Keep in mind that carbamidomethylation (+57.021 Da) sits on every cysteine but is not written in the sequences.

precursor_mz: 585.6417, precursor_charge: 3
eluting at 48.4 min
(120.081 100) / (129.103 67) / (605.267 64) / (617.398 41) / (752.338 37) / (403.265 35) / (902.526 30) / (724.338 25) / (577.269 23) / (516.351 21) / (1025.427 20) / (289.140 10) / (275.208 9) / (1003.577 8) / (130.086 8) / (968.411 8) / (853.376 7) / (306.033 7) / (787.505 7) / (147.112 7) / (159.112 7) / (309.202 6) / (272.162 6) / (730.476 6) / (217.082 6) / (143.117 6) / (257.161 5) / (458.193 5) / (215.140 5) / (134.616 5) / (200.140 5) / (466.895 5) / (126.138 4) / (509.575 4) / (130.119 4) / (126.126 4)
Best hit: DREGFFTN[+0.9840]GLTLGAKK
Conf.: very high, 99%
Modified residues: deamidation on N8
Theoretical neutral mass: 1753.8999 Da
Mass error: +1.9 ppm
Share of listed intensity explained: 91%
Cleavages seen: 11 of 15
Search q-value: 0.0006
From protein: Profilin-2 (PFN2, P35080)
Protein positions: 55-70
Species: Homo sapiens
Interpreted peaks:
| m/z | ion |
|---|---|
| 120.081 | imm F |
| 129.103 | y1-H2O |
| 130.086 | y1-NH3 |
| 147.112 | y1 |
| 200.140 | int. AK |
| 215.140 | int. LT |
| 217.082 | int. TN[+0.9840] |
| 257.161 | int. GAK |
| 272.162 | int. GLT |
| 275.208 | y2 |
| 309.202 | y6^2 |
| 403.265 | y4 |
| 458.193 | b4 |
| 516.351 | y5 |
| 577.269 | a5 |
| 605.267 | b5 |
| 617.398 | y6 |
| 724.338 | a6 |
| 730.476 | y7 |
| 752.338 | b6 |
| 787.505 | y8 |
| 853.376 | b7 |
| 902.526 | y9 |
| 968.411 | b8 |
| 1003.577 | y10 |
| 1025.427 | b9 |

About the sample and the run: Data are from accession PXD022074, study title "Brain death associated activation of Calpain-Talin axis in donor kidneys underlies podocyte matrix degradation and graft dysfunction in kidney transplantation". Sample organism: Homo sapiens. Sample conditions: run type: fraction series; material: kidney cortex biopsy, pooled; fraction: gel slice 23. Protease: trypsin. Instrument of acquisition: Q Exactive HF.